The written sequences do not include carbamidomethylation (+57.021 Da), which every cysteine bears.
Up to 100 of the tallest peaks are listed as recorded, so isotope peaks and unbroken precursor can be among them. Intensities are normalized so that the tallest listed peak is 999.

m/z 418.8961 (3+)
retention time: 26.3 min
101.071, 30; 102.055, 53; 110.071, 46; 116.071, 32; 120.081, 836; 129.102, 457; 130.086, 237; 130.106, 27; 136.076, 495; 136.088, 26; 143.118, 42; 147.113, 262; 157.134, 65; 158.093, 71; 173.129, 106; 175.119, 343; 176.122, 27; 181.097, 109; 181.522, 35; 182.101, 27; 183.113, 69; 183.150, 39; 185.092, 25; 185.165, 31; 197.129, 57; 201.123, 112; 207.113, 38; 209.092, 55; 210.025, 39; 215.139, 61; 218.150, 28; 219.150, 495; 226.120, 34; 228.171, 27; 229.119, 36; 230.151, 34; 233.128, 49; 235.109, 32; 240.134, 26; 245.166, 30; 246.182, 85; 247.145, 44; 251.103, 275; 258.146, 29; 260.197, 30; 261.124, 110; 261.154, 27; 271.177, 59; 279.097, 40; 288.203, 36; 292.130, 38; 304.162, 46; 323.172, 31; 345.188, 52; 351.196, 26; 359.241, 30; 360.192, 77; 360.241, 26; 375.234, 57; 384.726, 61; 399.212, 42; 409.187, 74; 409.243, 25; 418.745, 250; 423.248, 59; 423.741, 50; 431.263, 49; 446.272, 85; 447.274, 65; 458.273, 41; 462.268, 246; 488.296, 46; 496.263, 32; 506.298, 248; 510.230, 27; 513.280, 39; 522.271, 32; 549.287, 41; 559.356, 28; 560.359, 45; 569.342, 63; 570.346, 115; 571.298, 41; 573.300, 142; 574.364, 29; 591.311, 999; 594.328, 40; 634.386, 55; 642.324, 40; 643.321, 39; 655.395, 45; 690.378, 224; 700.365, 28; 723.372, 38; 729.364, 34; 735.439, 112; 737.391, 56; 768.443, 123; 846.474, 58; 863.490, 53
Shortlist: {"LDYQTKPYVK": "99%"}
Molecular formula: C59H91N13O17; Calculated monoisotopic mass: 1253.6656 Da; Precursor mass error: +0.7 ppm; Bond coverage: 9 of 9; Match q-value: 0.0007; Protein: Dolichyl-diphosphooligosaccharide--protein glycosyltransferase subunit 1 (KIW84_050278, A0A9D4WIR9); Residues: 286-295; Neutral mass: 1253.666 Da
Assigned peaks: 136.076 (Imm-Y) | 129.102 (y1-H2O) | 147.113 (y1) | 506.298 (y4) | 130.086 (y1-NH3) | 201.123 (a2) | 735.439 (y6) | 246.182 (y2) | 360.192 (PYV internal) | 423.248 (y7-H2O^2) | 846.474 (y7-NH3) | 634.386 (y5) | 863.490 (y7) | 423.741 (y7-NH3^2) | 571.298 (y9^2) | 229.119 (b2) | 101.071 (Imm-Q) | 130.106 (y1-H2O isotope) | 228.171 (y2-H2O) | 409.243 (y3)

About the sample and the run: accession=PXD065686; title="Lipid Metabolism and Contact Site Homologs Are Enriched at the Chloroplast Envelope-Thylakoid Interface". The biological material was derived from Lathyrus oleraceus. Conditions of this sample: material: chloroplast membrane fraction; extract: sucrose gradient membrane fraction, in-gel tryptic digest. Proteins were cut into peptides with trypsin. For these measurements the instrument was Orbitrap Eclipse.